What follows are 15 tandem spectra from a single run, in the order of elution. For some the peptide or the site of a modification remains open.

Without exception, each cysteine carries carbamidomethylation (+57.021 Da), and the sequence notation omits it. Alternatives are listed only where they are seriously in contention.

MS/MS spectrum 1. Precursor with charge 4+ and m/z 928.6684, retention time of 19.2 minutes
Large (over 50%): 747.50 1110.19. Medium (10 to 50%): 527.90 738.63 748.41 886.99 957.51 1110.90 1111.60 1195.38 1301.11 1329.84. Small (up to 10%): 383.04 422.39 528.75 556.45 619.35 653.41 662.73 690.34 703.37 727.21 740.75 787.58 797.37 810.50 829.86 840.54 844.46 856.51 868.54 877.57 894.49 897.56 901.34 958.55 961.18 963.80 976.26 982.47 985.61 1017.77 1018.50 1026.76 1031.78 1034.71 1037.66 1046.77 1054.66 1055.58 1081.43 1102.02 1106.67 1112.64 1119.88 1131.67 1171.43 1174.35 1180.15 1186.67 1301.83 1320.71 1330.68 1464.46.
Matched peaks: y11 2+ = 527.90; y12 2+ = 556.45; y6 = 619.35; b7 = 653.41; y14 2+ = 662.73; y7 = 690.34; y16 2+ = 747.50; y8 = 787.58; b18 2+ = 810.50; y9 = 844.46; y19 2+ = 897.56; y10 = 957.51; y10 isotope = 958.55; b22 2+ = 1017.77; b12 = 1034.71; y11 = 1054.66; b24 2+ = 1110.19; y12 = 1111.60; y12 isotope = 1112.64; b26 2+ = 1195.38; b28 2+ = 1301.11; b29 2+ = 1329.84
Possible sequences:
1. VGDRGPAGPP(+15.99)GGP(+15.99)GDKGDP(+15.99)GEDGQP(+15.99)GPDGPP(+15.99)GPAGTTGQR, 35%

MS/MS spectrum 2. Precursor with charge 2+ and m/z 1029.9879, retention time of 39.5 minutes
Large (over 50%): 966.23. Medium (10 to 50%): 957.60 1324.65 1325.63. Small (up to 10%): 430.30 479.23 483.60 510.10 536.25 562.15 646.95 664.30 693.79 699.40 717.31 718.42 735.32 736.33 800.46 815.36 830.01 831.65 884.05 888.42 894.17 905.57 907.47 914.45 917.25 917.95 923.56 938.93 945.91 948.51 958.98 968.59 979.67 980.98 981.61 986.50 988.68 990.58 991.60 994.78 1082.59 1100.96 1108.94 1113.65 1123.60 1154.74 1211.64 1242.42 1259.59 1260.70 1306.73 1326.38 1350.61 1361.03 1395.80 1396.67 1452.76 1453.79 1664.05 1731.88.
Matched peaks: y4 = 430.30; b9-H2O = 717.31; b9-NH3 = 718.42; b9 = 735.32; b9 isotope = 736.33; y7 = 800.46; b11 = 905.57; y19 2+ = 966.23; y20 2+ = 994.78; y10 = 1154.74; b14 = 1259.59; b14 isotope = 1260.70; y12 = 1324.65; y12 isotope = 1325.63; y13 = 1395.80; y13 isotope = 1396.67
Possible sequences:
1. AGPP(+15.99)GPNGAP(+15.99)GEPQPCLTGPR, 70%

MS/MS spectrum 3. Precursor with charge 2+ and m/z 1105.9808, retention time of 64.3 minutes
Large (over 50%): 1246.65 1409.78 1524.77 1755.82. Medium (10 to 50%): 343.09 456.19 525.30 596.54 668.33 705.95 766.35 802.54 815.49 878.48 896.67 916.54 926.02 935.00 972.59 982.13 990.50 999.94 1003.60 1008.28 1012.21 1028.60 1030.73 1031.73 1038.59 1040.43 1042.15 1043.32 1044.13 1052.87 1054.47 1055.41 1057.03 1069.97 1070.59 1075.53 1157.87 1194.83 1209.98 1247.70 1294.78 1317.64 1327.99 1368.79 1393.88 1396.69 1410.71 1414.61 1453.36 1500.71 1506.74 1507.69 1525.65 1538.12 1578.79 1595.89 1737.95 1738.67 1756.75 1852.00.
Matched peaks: b3 = 343.09; b4 = 456.19; y5 = 668.33; y6 = 815.49; y14 2+ = 878.48; y7 = 916.54; y15 2+ = 935.00; y8 = 1030.73; y8 isotope = 1031.73; y10 = 1246.65; y10 isotope = 1247.70; b12 = 1396.69; y11 = 1409.78; y11 isotope = 1410.71; y12-H2O = 1506.74; y12 = 1524.77; y13-NH3 = 1578.79; y13 = 1595.89; y14 = 1755.82
Possible sequences:
1. (+27.99)-GQELCADYSENTFTEYKK, 85%
PTMs: formylation on the N-terminus
Molecular formula: C95H139N23O36S
Cleavages seen: 10 of 17

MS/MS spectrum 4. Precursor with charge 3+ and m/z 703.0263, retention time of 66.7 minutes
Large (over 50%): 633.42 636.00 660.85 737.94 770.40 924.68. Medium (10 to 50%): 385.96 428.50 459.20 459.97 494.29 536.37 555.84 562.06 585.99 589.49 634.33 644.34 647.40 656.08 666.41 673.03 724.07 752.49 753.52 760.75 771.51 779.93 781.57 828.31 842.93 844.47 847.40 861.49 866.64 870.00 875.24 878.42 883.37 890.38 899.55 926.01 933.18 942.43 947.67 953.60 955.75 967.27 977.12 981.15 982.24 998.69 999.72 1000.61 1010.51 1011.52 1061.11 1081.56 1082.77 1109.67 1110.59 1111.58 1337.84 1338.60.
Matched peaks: y6 2+ = 385.96; y4 = 536.37; y5 = 633.42; y5 isotope = 634.33; b13 2+ = 737.94; y6-H2O = 752.49; y6 = 770.40; y6 isotope = 771.51; b8-H2O = 861.49; y7 = 899.55; b16 2+ = 924.68; b17 2+ = 981.15; y8 = 998.69; y8 isotope = 999.72; b9 = 1010.51; b10 = 1109.67; b10 isotope = 1110.59; b12 = 1337.84
Possible sequences:
1. (+27.99)-VPEARPNSMVVEHPEFLK, 80%
2. VPEARPNS(+27.99)MVVEHPEFLK, 10%
The peaks do not settle the modification site.

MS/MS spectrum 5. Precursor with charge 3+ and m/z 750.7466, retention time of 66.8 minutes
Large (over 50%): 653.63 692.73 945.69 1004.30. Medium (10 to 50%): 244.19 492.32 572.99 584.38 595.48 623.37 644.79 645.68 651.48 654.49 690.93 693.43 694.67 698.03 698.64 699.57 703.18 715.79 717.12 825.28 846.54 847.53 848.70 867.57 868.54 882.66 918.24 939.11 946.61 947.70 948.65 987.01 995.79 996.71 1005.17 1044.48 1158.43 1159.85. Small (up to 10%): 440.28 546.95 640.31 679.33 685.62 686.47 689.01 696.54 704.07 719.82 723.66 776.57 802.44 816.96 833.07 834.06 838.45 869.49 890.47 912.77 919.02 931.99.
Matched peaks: y2 = 244.19; b10 2+ = 546.95; y5 = 584.38; b12 2+ = 653.63; y12 2+ = 692.73; y6 = 699.57; b13 2+ = 703.18; b14 2+ = 776.57; y7 = 846.54; y7 isotope = 847.53; y15 2+ = 848.70; b8 = 867.57; y8 = 945.69; y8 isotope = 946.61; b18 2+ = 1004.30
Possible sequences:
1. KVVNNSPQPQNVVFDVQIPK, 99%
PTMs: none
Molecular formula: C101H164N28O30
Cleavages seen: 8 of 19

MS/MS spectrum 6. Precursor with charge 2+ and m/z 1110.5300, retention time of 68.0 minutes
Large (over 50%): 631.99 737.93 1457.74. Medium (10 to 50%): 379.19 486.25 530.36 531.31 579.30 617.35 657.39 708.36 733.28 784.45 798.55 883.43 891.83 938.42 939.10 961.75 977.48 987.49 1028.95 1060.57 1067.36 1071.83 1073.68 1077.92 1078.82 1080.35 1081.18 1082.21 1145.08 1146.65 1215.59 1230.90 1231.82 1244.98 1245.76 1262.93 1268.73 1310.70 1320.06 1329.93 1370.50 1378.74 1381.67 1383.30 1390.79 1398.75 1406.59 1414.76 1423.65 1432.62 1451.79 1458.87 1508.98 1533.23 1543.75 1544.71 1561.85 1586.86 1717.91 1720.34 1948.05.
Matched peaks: b5 = 486.25; y5 = 530.36; b6 = 617.35; y10 2+ = 631.99; y12 2+ = 737.93; y8 = 977.48; a11 = 1215.59; b12 = 1406.59; y12-NH3 = 1457.74; y12-NH3 isotope = 1458.87; b13 = 1543.75; b13 isotope = 1544.71
Possible sequences:
1. (+27.99)-IVSSAMEPDREYHFGQAVR, 80%

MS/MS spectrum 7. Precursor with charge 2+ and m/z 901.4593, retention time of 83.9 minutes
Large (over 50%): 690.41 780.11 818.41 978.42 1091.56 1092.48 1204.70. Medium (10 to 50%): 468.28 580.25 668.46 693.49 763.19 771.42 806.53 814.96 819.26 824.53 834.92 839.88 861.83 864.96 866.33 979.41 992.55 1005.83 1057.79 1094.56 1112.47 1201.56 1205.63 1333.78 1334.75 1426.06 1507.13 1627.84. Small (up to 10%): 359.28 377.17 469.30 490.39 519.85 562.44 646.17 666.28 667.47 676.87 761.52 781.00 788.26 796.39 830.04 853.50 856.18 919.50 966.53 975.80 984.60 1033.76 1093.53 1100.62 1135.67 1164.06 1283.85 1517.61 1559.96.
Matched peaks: y3-H2O = 359.28; y3 = 377.17; b4 = 469.30; y4 = 490.39; b5-H2O = 580.25; y12 2+ = 667.47; y6 = 690.41; b6-H2O = 693.49; y7 = 761.52; y14 2+ = 780.11; b7-H2O = 806.53; y8 = 818.41; y8 isotope = 819.26; b7 = 824.53; b8-H2O = 966.53; y9 = 978.42; y9 isotope = 979.41; b8 = 984.60; y10 = 1091.56; y10 isotope = 1092.48; b10-H2O = 1094.56; b10 = 1112.47; y11 = 1204.70; y11 isotope = 1205.63; y12 = 1333.78; y12 isotope = 1334.75; b15 = 1627.84
Possible sequences:
1. (+27.99)-KSPQELLCGASLISDR, 75%
2. K(+27.99)SPQELLCGASLISDR, 10%
The peaks do not settle the modification site.

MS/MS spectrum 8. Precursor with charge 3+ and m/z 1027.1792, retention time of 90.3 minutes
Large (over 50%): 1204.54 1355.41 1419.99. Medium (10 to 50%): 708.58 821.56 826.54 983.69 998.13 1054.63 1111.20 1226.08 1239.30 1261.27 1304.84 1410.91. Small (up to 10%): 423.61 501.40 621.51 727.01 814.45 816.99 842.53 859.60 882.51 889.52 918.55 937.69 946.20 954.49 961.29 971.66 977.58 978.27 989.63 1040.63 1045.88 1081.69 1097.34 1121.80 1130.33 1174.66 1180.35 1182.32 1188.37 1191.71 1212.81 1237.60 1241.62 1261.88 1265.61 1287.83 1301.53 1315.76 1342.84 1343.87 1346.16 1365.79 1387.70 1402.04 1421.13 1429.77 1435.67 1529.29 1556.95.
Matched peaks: y5 = 621.51; y6 = 708.58; y13 2+ = 727.01; y7 = 821.56; y15 2+ = 826.54; b7-NH3 = 842.53; b7 = 859.60; y8 = 918.55; y18 2+ = 998.13; y19-H2O 2+ = 1045.88; y19 2+ = 1054.63; b19 2+ = 1081.69; y20 2+ = 1111.20; b20 2+ = 1130.33; y21 2+ = 1204.54; y22 2+ = 1261.27; y23 2+ = 1304.84; y24 2+ = 1355.41; b12-H2O or y25-H2O 2+ = 1410.91; y25 2+ = 1419.99; b13 = 1556.95
Possible sequences:
1. LQETSNWLLSQQQADGSFQD(-18.01)LSPVIHR, 65%
2. LQETSNWLLSQQQAD(-18.01)GSFQDLSPVIHR, 20%
The peaks do not settle the modification site.

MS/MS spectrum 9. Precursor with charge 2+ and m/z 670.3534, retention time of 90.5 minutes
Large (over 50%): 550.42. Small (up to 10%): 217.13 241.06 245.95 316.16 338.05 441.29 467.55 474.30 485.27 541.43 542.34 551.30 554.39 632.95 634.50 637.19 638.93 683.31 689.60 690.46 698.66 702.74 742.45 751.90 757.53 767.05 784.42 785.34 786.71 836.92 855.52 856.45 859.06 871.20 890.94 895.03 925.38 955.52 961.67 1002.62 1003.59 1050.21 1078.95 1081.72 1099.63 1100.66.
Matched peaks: y3 = 441.29; y9-H2O 2+ = 541.43; y9 2+ = 550.42; y4 = 554.39; y5 = 683.31; y6 = 784.42; y6 isotope = 785.34; y7 = 855.52; y7 isotope = 856.45; y9 = 1099.63; y9 isotope = 1100.66
Possible sequences:
1. (+27.99)-LVPFATELHER, 85%
PTMs: formylation on the N-terminus
Molecular formula: C61H94N16O18
Cleavages seen: 6 of 10

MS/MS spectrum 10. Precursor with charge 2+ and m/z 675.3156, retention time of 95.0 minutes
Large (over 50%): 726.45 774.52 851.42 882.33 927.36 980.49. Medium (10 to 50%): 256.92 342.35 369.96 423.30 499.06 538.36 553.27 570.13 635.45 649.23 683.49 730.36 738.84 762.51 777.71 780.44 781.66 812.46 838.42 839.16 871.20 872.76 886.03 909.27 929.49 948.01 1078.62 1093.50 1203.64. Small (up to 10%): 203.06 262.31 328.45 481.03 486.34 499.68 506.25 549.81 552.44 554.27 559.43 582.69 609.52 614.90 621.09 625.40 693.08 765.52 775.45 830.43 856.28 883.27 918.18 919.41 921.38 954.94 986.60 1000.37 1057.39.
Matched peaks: b2 = 256.92; a3 = 342.35; y3 = 423.30; b4 = 499.06; y4 = 538.36; b5-H2O = 552.44; b5-NH3 = 553.27; b5-NH3 isotope = 554.27; b5 = 570.13; y5-H2O = 649.23; b6 = 683.49; y6-H2O = 762.51; y6 = 780.44; b7 = 812.46; y7 = 851.42; b8 = 927.36; y8 = 980.49; b9-NH3 = 1057.39; y9 = 1093.50; b10 = 1203.64
Possible sequences:
1. (+27.99)-NNLEALEDFEK, 90%
PTMs: formylation on the N-terminus
Molecular formula: C58H88N14O23
Cleavages seen: 8 of 10

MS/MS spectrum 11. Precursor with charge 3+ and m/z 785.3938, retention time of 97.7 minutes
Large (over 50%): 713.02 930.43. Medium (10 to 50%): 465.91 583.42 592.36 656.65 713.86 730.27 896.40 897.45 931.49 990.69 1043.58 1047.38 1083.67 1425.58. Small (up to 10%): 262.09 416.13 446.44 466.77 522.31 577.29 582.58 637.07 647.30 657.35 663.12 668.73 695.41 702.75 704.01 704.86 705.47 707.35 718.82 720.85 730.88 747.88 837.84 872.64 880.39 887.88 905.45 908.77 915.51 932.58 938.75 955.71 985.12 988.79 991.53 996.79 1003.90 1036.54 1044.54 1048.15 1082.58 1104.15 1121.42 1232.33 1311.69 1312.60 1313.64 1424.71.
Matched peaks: y2 = 262.09; y8 2+ = 465.91; y9 2+ = 522.31; b10-H2O 2+ = 583.42; b10 2+ = 592.36; y11 2+ = 637.07; b11-H2O 2+ = 647.30; b11 2+ = 656.65; y6 = 705.47; b12 2+ = 713.02; y12 2+ = 730.27; b8 = 896.40; b8 isotope = 897.45; b15 2+ = 905.45; y8 = 930.43; y8 isotope = 931.49; b17 2+ = 990.69; y9 = 1043.58; y9 isotope = 1044.54; b18 2+ = 1047.38; b9 = 1082.58; b11 = 1311.69; b11 isotope = 1312.60; b12 = 1424.71
Possible sequences:
1. (+27.99)-SITCIHGVWTQLPQCVAIDK, 70%
2. S(+27.99)ITCIHGVWTQLPQCVAIDK, 5%
The peaks do not settle the modification site.

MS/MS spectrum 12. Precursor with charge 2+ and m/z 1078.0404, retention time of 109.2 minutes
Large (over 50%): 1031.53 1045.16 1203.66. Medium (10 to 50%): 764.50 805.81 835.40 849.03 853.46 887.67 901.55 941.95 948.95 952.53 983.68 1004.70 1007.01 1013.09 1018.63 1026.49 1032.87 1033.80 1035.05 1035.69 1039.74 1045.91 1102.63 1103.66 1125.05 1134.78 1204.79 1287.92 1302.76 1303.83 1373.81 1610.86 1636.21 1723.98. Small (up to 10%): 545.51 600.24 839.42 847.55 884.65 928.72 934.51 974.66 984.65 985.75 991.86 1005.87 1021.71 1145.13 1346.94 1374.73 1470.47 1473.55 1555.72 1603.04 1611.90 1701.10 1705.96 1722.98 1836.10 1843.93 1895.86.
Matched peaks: y5 = 545.51; b7-H2O = 764.50; b8-H2O = 835.40; b8 = 853.46; b9-H2O or y9 = 934.51; b9 = 952.53; y20-H2O 2+ = 1018.63; y10 = 1031.53; b10-H2O = 1035.69; y11 = 1102.63; y11 isotope = 1103.66; y12 = 1203.66; y12 isotope = 1204.79; y13 = 1302.76; y13 isotope = 1303.83; y14 = 1373.81; b16 = 1610.86; b16 isotope = 1611.90; y17 = 1722.98; b17 = 1723.98; y18 = 1836.10; b19 = 1895.86
Possible sequences:
1. TAFISDFAVTAD(-18.01)GNAFIGDIK, 85%
PTMs: dehydration on D12
Molecular formula: C99H147N23O31
Cleavages seen: 10 of 20

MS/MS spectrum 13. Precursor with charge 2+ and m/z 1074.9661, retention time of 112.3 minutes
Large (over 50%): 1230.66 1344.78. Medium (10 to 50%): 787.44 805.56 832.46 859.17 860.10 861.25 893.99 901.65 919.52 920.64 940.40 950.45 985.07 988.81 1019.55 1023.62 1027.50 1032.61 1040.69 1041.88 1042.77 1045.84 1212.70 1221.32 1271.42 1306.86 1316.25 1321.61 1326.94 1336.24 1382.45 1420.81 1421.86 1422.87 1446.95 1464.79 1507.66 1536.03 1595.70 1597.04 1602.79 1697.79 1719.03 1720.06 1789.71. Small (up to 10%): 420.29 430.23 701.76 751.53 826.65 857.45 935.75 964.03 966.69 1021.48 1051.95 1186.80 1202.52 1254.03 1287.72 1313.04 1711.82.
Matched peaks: y4-H2O = 420.29; b6-H2O = 787.44; b6 = 805.56; y7 = 832.46; y8 = 919.52; y8 isotope = 920.64; y9 = 1032.61; b10-H2O = 1212.70; b10 = 1230.66; y12 = 1344.78; b12 = 1464.79; y13 = 1507.66; b14 = 1711.82
Possible sequences:
1. YTTFEYPNTISFSCNTGF, 90%
PTMs: only the fixed ones
Molecular formula: C98H133N21O32S
Cleavages seen: 7 of 17

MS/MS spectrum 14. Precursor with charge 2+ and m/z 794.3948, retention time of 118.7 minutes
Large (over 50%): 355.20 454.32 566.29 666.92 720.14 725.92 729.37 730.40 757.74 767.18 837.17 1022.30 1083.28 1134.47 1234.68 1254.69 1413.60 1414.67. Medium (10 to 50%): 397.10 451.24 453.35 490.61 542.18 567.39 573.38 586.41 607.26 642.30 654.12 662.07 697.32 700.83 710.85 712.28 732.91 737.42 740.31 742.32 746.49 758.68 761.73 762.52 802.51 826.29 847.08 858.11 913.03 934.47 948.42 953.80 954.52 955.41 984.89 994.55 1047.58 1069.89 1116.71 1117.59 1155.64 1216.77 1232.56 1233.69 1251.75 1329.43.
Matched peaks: no ion series assigned
Possible sequences: unidentified

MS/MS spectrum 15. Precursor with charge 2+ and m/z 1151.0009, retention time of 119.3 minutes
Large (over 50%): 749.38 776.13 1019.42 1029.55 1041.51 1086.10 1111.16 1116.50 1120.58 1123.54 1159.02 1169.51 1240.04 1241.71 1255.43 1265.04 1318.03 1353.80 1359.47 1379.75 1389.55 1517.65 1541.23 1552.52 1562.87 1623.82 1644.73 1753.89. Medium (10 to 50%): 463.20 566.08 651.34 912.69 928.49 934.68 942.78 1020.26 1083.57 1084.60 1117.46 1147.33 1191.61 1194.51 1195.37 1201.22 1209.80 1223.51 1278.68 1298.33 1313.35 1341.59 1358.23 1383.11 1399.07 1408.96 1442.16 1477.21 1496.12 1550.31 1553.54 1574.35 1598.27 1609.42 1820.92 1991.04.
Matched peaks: y4 = 463.20; y7 = 749.38; b9 = 1019.42; b9 isotope = 1020.26; y9 = 1041.51; y10 = 1169.51; b12 = 1389.55; b13 = 1552.52; b13 isotope = 1553.54
Possible sequences:
1. (+27.99)-AACAQLNDFLQEYGTQGCQV, 35%

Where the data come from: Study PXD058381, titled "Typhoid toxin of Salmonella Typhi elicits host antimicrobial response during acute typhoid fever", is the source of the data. The sample was sourced from Homo sapiens. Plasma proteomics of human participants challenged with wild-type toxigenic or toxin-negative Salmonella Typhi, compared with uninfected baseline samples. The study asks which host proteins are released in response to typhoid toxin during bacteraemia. Sample conditions: material: blood plasma, immunodepleted of 14 abundant proteins. Proteins were subjected to digestion with trypsin. The spectra come from LTQ Orbitrap Elite, and fragmentation was by CID. The fragment scans are low resolution (about ±0.5 m/z).